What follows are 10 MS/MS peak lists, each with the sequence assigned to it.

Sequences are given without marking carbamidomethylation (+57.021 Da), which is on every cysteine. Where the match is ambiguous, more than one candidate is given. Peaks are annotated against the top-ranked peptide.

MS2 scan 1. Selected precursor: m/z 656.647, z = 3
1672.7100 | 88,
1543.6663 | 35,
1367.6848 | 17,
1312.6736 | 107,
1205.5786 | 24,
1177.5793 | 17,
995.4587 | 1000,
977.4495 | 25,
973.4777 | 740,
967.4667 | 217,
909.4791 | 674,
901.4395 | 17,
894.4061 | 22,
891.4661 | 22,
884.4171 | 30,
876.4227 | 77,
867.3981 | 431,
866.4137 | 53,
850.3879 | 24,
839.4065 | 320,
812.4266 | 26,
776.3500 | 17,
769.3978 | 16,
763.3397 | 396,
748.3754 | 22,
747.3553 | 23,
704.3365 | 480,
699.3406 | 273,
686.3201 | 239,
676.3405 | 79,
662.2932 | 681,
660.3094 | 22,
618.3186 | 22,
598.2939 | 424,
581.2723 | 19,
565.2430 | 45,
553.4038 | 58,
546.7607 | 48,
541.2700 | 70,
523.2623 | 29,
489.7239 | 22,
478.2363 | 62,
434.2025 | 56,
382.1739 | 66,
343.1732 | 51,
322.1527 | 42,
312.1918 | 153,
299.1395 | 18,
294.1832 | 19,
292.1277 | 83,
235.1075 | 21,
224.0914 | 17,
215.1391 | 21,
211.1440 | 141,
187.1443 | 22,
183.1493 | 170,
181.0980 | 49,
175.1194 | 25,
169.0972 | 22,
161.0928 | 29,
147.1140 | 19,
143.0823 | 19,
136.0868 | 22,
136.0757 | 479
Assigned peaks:
- 136.0757: immonium Y
- 175.1194: y1
- 183.1493: internal PL-CO
- 187.1443: internal LT-CO
- 211.1440: internal PL
- 215.1391: internal LT
- 292.1277: internal YQ
- 294.1832: internal PLT-H2O
- 312.1918: internal PLT
- 322.1527: y2
- 343.1732: b3
- 382.1739: y6++
- 434.2025: b7++
- 478.2363: y8-H2O++
- 489.7239: b8-NH3++
- 523.2623: b5-H2O
- 541.2700: b5
- 546.7607: b9++
- 565.2430: y4
- 598.2939: y5-CH4SO
- 662.2932: y5
- 676.3405: a6
- 686.3201: b6-H2O
- 699.3406: y6-CH4SO
- 704.3365: b6
- 763.3397: y6
- 812.4266: y7-CH4SO
- 839.4065: a7
- 867.3981: b7
- 876.4227: y7
- 909.4791: y8-CH4SO
- 967.4667: a8
- 973.4777: y8
- 977.4495: b8-H2O
- 995.4587: b8
- 1205.5786: b10
Putative IDs:
- EGRPTYYQPLTPNEM[+15.9949]R (prob. 0.99)
Backbone bonds with an ion: 11 of 15 | From protein: Thioredoxin domain-containing protein (SMACR_01003, A0A8S8ZHF7) | Location: 502-517 | Precursor neutral mass: 1966.919 Da

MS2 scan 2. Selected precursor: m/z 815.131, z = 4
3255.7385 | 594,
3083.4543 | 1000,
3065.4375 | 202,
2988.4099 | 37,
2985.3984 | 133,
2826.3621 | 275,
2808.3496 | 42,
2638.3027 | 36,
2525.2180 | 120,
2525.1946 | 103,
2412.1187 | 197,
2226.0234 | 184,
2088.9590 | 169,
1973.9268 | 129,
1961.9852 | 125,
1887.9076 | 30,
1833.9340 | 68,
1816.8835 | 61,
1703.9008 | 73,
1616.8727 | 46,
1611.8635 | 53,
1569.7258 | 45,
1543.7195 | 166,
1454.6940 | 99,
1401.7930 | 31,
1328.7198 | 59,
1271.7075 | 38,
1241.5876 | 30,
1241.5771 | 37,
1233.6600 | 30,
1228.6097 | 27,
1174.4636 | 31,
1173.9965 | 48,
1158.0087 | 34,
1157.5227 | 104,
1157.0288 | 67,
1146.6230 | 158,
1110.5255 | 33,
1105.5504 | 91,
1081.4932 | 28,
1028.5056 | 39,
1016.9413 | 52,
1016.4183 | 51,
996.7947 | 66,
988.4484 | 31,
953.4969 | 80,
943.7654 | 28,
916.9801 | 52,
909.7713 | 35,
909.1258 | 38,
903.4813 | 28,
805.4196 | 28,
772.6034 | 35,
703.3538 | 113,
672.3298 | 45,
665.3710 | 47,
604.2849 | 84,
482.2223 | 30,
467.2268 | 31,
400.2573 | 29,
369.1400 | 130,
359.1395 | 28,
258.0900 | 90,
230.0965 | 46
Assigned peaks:
- 230.0965: internal PC-CO
- 258.0900: internal PC
- 359.1395: internal PCT
- 467.2268: y3
- 604.2849: y4
- 703.3538: y5
- 953.4969: y7
- 1157.0288: y19++
- 1157.5227: y19++ isotope
- 1241.5876: y9
- 1454.6940: y11
- 1569.7258: y12
- 1973.9268: y16
- 2088.9590: y17
- 2226.0234: y18
- 2412.1187: y20
- 2525.1946: y21
- 2638.3027: y22
- 2808.3496: y24-H2O
- 2826.3621: y24
Putative IDs:
- SSPCTSIIVSHDSGFLDNVCQHIVHYER (prob. 0.99)
Backbone bonds with an ion: 15 of 27 | From protein: Elongation factor 3 (SMACR_03040, A0A8S8ZNZ7) | Location: 600-627 | Precursor neutral mass: 3256.495 Da

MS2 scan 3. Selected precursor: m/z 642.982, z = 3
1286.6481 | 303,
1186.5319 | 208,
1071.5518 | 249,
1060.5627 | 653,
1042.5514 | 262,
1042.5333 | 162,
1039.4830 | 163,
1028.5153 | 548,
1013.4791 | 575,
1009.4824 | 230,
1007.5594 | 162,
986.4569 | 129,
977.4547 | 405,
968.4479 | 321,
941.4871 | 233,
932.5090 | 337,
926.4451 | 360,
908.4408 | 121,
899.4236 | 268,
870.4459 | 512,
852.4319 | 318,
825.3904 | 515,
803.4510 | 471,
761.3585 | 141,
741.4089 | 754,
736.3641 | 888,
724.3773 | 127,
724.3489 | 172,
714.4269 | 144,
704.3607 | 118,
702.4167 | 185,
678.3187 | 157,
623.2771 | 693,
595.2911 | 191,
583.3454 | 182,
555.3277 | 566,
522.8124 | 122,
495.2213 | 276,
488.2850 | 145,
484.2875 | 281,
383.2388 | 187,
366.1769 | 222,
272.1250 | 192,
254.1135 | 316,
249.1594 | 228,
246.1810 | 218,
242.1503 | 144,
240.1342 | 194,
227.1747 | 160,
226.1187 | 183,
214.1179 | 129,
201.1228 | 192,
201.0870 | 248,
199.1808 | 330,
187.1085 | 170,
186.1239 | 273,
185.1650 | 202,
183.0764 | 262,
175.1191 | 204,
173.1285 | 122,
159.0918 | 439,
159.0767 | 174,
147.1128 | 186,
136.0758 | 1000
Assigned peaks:
- 136.0758: immonium Y
- 147.1128: y1
- 159.0767: internal SA
- 159.0918: immonium W
- 183.0764: internal AE-H2O
- 201.0870: internal AE
- 201.1228: a2
- 242.1503: internal QL
- 246.1810: y2
- 366.1769: b3
- 383.2388: y3
- 484.2875: y4
- 495.2213: b4
- 555.3277: y5
- 623.2771: b5
- 724.3773: y6-NH3
- 736.3641: b6
- 741.4089: y6
- 852.4319: y7-H2O
- 870.4459: y7
- 899.4236: b7
- 941.4871: y8
- 968.4479: b8-H2O
- 986.4569: b8
- 1028.5153: y9
- 1039.4830: b9-H2O
- 1186.5319: b10
- 1286.6481: y11-H2O
Putative IDs:
- DIHEQLYSAEWATHVK (prob. 0.99)
Backbone bonds with an ion: 13 of 15 | From protein: Linoleate diol synthase (SMACR_09193, A0A8S9A3N1) | Location: 764-779 | Precursor neutral mass: 1925.924 Da

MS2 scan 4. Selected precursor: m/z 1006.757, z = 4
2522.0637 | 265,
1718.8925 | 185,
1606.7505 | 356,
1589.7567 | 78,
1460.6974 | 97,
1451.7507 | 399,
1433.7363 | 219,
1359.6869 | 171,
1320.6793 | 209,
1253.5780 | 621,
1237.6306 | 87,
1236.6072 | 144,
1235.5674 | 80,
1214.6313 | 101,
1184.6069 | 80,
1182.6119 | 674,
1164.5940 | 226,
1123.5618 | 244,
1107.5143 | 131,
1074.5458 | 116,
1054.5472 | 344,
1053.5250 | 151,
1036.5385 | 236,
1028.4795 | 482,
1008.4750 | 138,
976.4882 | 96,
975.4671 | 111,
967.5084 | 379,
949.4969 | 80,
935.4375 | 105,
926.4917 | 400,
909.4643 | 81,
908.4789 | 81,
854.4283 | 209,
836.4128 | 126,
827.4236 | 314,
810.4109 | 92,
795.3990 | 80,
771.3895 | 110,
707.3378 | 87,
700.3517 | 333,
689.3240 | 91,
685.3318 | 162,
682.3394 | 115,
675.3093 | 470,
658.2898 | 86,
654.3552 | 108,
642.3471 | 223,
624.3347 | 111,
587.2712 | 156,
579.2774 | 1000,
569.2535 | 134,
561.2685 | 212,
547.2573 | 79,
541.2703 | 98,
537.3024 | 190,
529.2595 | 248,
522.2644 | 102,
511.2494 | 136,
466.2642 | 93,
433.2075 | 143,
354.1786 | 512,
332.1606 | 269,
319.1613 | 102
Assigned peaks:
- 319.1613: y3
- 332.1606: internal PAY
- 354.1786: internal QQP
- 433.2075: internal PYAT
- 466.2642: internal PTAPV
- 511.2494: b5-H2O
- 522.2644: internal PQQPA
- 529.2595: b5
- 537.3024: internal PTAPVA
- 561.2685: y5-H2O
- 579.2774: y5
- 587.2712: internal PATTSE
- 624.3347: b6-H2O
- 642.3471: b6
- 675.3093: internal PAYSQQ
- 682.3394: b7-NH3
- 685.3318: internal PQQPAY
- 689.3240: y6-H2O
- 707.3378: y6
- 827.4236: b8
- 908.4789: b9-H2O
- 909.4643: b9-NH3
- 926.4917: b9
- 1036.5385: b10-H2O
- 1054.5472: b10
- 1164.5940: b11-H2O
- 1182.6119: b11
- 1235.5674: y11-H2O
- 1253.5780: y11
- 1433.7363: b14-H2O
- 1451.7507: b14
- 1606.7505: y14
- 1718.8925: b17
Putative IDs:
- LSQAELGQVQQPTAPVAPATTSELPQQPAYSQQPYATQ (prob. 0.90)
Backbone bonds with an ion: 13 of 37 | From protein: MARVEL domain-containing protein (SMACR_03005, A0A8S8ZMC2) | Location: 168-205 | Precursor neutral mass: 4022.999 Da

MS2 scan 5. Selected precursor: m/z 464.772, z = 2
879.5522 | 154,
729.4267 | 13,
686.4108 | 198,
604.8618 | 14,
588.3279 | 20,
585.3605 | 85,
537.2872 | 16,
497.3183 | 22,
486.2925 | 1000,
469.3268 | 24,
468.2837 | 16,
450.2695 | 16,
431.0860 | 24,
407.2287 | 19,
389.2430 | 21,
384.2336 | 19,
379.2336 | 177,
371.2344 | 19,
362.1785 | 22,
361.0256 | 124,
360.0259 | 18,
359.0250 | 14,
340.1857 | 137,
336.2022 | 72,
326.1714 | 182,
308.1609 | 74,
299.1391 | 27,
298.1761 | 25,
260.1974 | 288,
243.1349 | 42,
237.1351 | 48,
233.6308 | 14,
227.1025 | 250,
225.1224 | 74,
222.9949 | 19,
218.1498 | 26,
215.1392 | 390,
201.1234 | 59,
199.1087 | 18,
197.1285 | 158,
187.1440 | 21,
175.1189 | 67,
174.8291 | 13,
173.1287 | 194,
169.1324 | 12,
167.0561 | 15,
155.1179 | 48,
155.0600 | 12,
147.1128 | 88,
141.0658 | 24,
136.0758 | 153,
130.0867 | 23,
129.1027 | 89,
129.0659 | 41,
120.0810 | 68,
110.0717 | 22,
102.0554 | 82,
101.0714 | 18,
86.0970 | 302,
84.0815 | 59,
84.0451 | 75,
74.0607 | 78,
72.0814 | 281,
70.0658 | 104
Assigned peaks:
- 70.0658: immonium P
- 72.0814: immonium V
- 74.0607: immonium T
- 84.0451: immonium E-H2O
- 84.0815: immonium K-NH3
- 86.0970: immonium L/I
- 102.0554: a1
- 129.1027: y1-H2O
- 130.0867: y1-NH3
- 147.1128: y1
- 169.1324: internal VP-CO
- 173.1287: internal TV-CO
- 197.1285: internal VP
- 199.1087: internal PE-CO
- 201.1234: internal TV
- 215.1392: a2
- 225.1224: b2-H2O
- 227.1025: internal PE
- 243.1349: b2
- 260.1974: y2
- 298.1761: internal TVP
- 326.1714: b3-H2O
- 340.1857: internal PEI
- 371.2344: y3-H2O
- 389.2430: y3
- 468.2837: y4-H2O
- 486.2925: y4
- 585.3605: y5
- 686.4108: y6
Putative IDs:
- ELTVPEIK (prob. 0.99)
Backbone bonds with an ion: 6 of 7 | From protein: NADH:flavin oxidoreductase/NADH oxidase N-terminal domain-containing protein (SMACR_05119, A0A8S8ZSU6) | Location: 172-179 | Precursor neutral mass: 927.529 Da

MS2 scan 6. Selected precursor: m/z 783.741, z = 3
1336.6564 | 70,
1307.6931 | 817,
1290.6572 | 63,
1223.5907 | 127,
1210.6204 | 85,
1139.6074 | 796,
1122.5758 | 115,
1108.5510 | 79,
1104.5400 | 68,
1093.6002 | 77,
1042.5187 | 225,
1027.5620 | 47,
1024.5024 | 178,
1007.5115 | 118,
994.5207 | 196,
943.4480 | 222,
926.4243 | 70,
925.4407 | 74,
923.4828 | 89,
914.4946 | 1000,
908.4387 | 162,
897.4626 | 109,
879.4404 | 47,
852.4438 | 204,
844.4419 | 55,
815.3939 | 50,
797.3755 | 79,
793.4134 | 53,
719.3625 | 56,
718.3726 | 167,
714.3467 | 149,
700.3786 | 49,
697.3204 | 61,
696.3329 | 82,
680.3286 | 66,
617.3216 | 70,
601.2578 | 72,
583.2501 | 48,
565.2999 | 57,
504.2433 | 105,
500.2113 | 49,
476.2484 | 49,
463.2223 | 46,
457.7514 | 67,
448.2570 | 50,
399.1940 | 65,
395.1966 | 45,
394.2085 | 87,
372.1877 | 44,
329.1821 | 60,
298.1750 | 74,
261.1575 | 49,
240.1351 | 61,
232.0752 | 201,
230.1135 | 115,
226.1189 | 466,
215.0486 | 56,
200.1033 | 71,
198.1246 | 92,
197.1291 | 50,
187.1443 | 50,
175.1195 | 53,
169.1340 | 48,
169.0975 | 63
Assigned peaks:
- 169.0975: internal PA
- 169.1340: internal VP-CO
- 197.1291: internal VP
- 198.1246: internal PQ-CO
- 200.1033: b2
- 226.1189: internal PQ
- 230.1135: internal TQ
- 261.1575: y2
- 298.1750: internal PVT
- 329.1821: internal TQV
- 372.1877: y3-H2O
- 394.2085: internal PAPQ
- 457.7514: y8++
- 500.2113: b5
- 504.2433: y4
- 583.2501: b6-H2O
- 601.2578: b6
- 617.3216: y5
- 696.3329: b7-H2O
- 697.3204: b7-NH3
- 714.3467: b7
- 718.3726: y6
- 797.3755: b8-H2O
- 815.3939: b8
- 897.4626: y8-NH3
- 914.4946: y8
- 925.4407: b9-H2O
- 926.4243: b9-NH3
- 943.4480: b9
- 1024.5024: b10-H2O
- 1042.5187: b10
- 1122.5758: y10-NH3
- 1139.6074: y10
- 1210.6204: b12
- 1307.6931: y12
Putative IDs:
- AQGQDTITQVPAPQPVTLNEKN (prob. 0.99)
Backbone bonds with an ion: 13 of 21 | From protein: Peptide transporter PTR2 (SMACR_07567, A0A8S8ZVS7) | Location: 610-631 | Precursor neutral mass: 2348.201 Da

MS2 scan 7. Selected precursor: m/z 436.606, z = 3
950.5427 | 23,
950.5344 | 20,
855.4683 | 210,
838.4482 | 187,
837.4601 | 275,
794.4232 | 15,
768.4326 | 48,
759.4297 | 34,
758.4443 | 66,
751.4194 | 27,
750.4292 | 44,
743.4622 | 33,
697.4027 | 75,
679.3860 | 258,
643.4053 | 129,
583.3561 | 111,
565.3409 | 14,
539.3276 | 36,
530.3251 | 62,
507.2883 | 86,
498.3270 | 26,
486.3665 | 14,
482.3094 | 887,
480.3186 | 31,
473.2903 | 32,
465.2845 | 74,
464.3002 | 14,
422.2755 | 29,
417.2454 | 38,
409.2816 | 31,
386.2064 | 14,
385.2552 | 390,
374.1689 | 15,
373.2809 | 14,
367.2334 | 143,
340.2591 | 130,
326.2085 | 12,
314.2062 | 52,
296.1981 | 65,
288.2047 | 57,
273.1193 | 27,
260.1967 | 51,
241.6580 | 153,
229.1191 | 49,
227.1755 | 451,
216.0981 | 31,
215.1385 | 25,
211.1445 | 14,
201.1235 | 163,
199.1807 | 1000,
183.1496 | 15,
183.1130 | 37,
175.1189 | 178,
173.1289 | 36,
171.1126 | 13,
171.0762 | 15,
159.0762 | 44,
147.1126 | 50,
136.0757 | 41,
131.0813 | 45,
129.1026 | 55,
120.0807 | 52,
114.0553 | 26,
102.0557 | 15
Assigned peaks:
- 131.0813: internal SA-CO
- 159.0762: internal SA
- 173.1289: internal IS-CO
- 175.1189: y1
- 183.1130: internal IS-H2O
- 183.1496: internal PL-CO
- 199.1807: a2
- 201.1235: internal IS
- 211.1445: internal PL
- 216.0981: internal NT
- 227.1755: b2
- 241.6580: y4++
- 273.1193: internal SAN
- 288.2047: y2
- 296.1981: internal LIS-H2O
- 314.2062: internal LIS
- 340.2591: b3
- 374.1689: internal SANT
- 385.2552: y3
- 386.2064: internal ISAN
- 464.3002: y4-H2O
- 465.2845: y4-NH3
- 482.3094: y4
- 565.3409: y5-H2O
- 583.3561: y5
- 679.3860: y6-H2O
- 697.4027: y6
- 750.4292: y7-H2O
- 768.4326: y7
- 837.4601: y8-H2O
- 838.4482: y8-NH3
- 855.4683: y8
- 950.5427: y9-H2O
Putative IDs:
- LILISANTPPLR (prob. 0.99)
Backbone bonds with an ion: 10 of 11 | From protein: Ribosomal protein eL8/eL30/eS12/Gadd45 domain-containing protein (SMACR_05515, A0A8S8ZXR1) | Location: 44-55 | Precursor neutral mass: 1306.796 Da

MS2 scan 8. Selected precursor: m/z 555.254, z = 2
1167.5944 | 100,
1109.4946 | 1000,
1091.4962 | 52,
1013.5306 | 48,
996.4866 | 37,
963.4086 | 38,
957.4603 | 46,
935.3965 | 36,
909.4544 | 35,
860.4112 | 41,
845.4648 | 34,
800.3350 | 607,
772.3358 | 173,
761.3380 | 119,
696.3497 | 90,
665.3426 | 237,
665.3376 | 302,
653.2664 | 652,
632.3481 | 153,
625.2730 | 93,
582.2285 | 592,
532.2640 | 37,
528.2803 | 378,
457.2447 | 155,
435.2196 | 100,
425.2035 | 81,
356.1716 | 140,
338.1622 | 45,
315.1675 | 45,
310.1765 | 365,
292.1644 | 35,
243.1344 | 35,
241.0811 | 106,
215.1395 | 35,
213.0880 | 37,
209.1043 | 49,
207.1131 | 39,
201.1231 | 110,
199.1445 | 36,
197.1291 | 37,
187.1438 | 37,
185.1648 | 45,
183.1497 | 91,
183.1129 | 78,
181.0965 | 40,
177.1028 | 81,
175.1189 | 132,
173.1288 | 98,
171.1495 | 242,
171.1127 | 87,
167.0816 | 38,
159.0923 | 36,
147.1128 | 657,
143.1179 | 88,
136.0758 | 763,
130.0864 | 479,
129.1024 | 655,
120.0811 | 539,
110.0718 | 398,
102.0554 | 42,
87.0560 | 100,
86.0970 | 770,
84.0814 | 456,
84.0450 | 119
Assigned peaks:
- 84.0450: a1
- 84.0814: immonium K-NH3
- 102.0554: immonium E
- 110.0718: immonium H
- 120.0811: immonium F
- 129.1024: y1-H2O
- 130.0864: y1-NH3
- 136.0758: immonium Y
- 147.1128: y1
- 209.1043: internal HA
- 213.0880: a2
- 241.0811: b2
- 292.1644: y2-H2O
- 310.1765: y2
- 356.1716: internal FHA
- 435.2196: y7++
- 457.2447: y3
- 528.2803: y4
- 582.2285: b5
- 625.2730: a6
- 653.2664: b6
- 665.3426: y5
- 772.3358: a7
- 800.3350: b7
- 963.4086: b8
Putative IDs:
- [-17.0265]-QEGFHAFYK (prob. 0.99)
Backbone bonds with an ion: 6 of 8 | From protein: Succinate-fumarate transporter (SMACR_08829, A0A8S8ZHU6) | Location: 274-282 | Precursor neutral mass: 1108.493 Da

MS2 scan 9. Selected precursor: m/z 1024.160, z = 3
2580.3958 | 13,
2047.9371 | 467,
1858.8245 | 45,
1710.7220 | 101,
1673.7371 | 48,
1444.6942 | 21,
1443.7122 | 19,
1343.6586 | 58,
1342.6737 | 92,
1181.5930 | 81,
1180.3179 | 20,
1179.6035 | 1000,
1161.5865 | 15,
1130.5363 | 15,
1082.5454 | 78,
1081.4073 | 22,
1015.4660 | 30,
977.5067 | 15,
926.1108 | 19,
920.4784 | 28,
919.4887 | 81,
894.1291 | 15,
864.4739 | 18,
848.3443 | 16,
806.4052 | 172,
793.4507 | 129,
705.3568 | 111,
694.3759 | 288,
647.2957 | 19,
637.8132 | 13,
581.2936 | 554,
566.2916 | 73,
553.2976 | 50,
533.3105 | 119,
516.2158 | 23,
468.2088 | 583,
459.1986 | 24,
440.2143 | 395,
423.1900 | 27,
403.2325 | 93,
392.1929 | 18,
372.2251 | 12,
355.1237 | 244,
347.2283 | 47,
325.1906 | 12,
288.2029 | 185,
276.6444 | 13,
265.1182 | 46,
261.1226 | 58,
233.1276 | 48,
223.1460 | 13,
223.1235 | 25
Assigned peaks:
- 233.1276: internal YP-CO
- 261.1226: internal YP
- 265.1182: internal TY
- 347.2283: y3
- 355.1237: b3
- 440.2143: a4
- 468.2088: b4
- 533.3105: y4
- 553.2976: a5
- 581.2936: b5
- 694.3759: b6
- 705.3568: y6
- 793.4507: b7
- 806.4052: y7
- 864.4739: b8
- 919.4887: y8
- 1082.5454: y9
- 1161.5865: y10-H2O
- 1179.6035: y10
- 1342.6737: y11
- 1443.7122: y12
- 1858.8245: y17
Putative IDs:
- [-17.0265]-QENIILVAGSGFGGADDTYPYLTGDWSIK (prob. 0.99)
Backbone bonds with an ion: 16 of 28 | From protein: Fatty acid synthase subunit beta (SMACR_00840, A0A8S8ZKQ6) | Location: 772-800 | Precursor neutral mass: 3069.458 Da

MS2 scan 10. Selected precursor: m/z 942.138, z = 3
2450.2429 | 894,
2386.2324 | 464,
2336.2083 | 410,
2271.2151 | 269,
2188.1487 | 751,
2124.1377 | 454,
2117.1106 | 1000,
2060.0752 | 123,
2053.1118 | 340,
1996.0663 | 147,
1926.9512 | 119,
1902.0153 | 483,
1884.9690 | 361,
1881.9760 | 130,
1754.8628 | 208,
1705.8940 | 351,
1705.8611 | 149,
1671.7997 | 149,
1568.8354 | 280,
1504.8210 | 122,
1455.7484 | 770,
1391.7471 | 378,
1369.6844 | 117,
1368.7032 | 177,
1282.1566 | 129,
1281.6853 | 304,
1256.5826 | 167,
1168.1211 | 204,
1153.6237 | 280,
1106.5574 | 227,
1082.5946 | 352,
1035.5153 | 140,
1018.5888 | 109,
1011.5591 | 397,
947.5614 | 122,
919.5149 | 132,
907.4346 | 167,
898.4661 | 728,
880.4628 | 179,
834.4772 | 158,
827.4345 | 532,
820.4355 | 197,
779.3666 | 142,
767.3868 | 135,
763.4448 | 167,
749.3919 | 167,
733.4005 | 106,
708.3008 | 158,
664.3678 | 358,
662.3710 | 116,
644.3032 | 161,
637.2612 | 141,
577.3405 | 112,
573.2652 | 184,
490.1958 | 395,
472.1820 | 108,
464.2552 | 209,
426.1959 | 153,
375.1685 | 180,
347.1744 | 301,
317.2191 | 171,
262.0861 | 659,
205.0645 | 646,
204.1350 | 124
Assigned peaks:
- 204.1350: y2
- 205.0645: b2
- 262.0861: b3
- 317.2191: y3
- 347.1744: a4
- 375.1685: b4
- 426.1959: b5-CH4SO
- 464.2552: y4
- 472.1820: b5-H2O
- 490.1958: b5
- 573.2652: b6-CH4SO
- 577.3405: y5
- 637.2612: b6
- 644.3032: b7-CH4SO
- 664.3678: y6
- 708.3008: b7
- 827.4345: y7
- 834.4772: y8-CH4SO
- 880.4628: y8-H2O
- 898.4661: y8
- 907.4346: b20++
- 947.5614: y9-CH4SO
- 1011.5591: y9
- 1018.5888: y10-CH4SO
- 1082.5946: y10
- 1153.6237: y11
- 1168.1211: y24++
- 1256.5826: b13
- 1281.6853: y13
- 1282.1566: y26++
- 1368.7032: y14
- 1391.7471: y15-CH4SO
- 1455.7484: y15
- 1568.8354: y16
- 1671.7997: b18
- 1705.8940: y17
- 1884.9690: y19-NH3
- 1902.0153: y19
- 1926.9512: b21
- 2053.1118: y22-CH4SO
- 2060.0752: y21
- 2117.1106: y22
- 2124.1377: y23-CH4SO
- 2188.1487: y23
- 2271.2151: y24-CH4SO
- 2386.2324: y25-CH4SO
- 2450.2429: y25
Putative IDs:
- M[+15.9949]GGLDFAGGTPVHISSGAAALAYSLM[+15.9949]LGK (prob. 0.99)
Backbone bonds with an ion: 23 of 28 | From protein: Ammonium transporter (SMACR_02744, A0A8S9A388) | Location: 185-213 | Precursor neutral mass: 2823.392 Da

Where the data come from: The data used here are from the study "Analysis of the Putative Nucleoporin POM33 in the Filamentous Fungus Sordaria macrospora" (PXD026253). Species: Sordaria macrospora. The protease here was trypsin. Mass spectrometer used: Q Exactive HF. Fragment peaks have been charge-reduced to 1+ wherever their charge could be determined.